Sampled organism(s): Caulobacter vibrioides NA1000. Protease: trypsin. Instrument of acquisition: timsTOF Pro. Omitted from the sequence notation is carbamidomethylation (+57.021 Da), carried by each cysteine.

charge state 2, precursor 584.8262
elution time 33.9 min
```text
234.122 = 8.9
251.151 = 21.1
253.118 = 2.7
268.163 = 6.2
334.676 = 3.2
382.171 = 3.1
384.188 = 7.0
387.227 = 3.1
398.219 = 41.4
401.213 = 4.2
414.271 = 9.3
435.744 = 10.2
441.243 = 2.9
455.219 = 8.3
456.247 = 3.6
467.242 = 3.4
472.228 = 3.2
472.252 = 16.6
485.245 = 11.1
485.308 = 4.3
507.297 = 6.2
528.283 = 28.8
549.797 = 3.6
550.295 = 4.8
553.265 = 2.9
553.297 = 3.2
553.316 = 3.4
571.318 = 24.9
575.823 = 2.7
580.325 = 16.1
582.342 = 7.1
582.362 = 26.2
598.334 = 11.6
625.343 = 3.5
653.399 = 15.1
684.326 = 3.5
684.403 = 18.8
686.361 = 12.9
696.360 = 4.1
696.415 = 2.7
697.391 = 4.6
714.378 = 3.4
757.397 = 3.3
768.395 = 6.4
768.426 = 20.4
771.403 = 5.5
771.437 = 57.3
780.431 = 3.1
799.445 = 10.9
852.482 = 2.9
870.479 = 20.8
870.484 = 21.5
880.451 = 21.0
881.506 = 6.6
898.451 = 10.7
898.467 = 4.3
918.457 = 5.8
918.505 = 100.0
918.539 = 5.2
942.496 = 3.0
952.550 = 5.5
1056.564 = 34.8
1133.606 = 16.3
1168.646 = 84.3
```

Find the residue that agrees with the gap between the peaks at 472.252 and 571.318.
Subtraction gives 99.066, which matches the residue mass of valine (V) (99.068).

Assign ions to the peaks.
{"401.213": "y3 +PER", "472.252": "y4 +A", "571.318": "y5 +V", "684.403": "y6 +L", "771.437": "y7 +S", "918.505": "y8 +F", "528.283": "y9^2 +H", "251.151": "b2 +LH", "398.219": "b3 +F", "485.245": "b4 +S", "598.334": "b5 +L", "697.391": "b6 +V", "768.426": "b7 +A", "384.188": "y3-17", "455.219": "y4-17", "553.316": "y5-18", "467.242": "b4-18", "580.325": "b5-18", "575.823": "prec-18^2", "1168.646": "prec", "268.163": "internal VAP"}

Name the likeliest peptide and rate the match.
LHFSLVAPER (prob. 99%)
Looks chimeric with: KGHYSLLAIDAPAPAVK [z=3] - y4 414.271, y5 485.308, y6 582.362, y7 653.399, b6 686.361, b7 799.445, b8 870.479, y9 881.506, y10 952.550